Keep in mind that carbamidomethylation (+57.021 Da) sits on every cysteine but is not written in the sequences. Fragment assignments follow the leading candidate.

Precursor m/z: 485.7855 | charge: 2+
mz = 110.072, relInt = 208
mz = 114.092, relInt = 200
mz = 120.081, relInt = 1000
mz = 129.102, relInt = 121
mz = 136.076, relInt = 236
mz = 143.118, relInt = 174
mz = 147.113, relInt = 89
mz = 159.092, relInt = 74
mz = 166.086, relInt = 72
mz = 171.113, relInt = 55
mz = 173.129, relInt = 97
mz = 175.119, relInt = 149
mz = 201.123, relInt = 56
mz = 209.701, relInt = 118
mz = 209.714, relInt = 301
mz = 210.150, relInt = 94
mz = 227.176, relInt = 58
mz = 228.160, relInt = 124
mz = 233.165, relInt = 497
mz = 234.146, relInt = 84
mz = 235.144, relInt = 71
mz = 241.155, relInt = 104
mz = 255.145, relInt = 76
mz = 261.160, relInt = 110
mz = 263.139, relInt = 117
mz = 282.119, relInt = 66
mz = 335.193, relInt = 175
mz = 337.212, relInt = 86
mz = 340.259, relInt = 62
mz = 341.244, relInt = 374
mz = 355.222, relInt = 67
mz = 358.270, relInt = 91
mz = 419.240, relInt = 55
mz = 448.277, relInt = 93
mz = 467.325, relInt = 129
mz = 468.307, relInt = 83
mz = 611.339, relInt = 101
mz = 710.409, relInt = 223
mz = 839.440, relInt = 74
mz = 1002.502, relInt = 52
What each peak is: 120.08: imm F | 129.10: y1-H2O | 136.08: imm Y | 147.11: y1 | 233.17: a2 | 234.15: y2 | 235.14: internal-VY-CO | 261.16: b2 | 263.14: internal-VY | 335.19: y3 | 448.28: y4 | 611.34: y5 | 710.41: y6
Ranking: {"FIVYLTSK": 0.99}
Modifications: none
Theoretical neutral mass: 969.5535 Da
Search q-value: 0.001
Neutral mass: 969.556 Da

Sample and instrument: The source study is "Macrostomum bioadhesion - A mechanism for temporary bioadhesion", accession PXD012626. Sample organism: Macrostomum lignano. Sample details: strain: DV1; material: tail tissue; extract: deglycosylated. Digestion enzyme: trypsin. The instrument in this experiment was Q Exactive; ions were fragmented by HCD.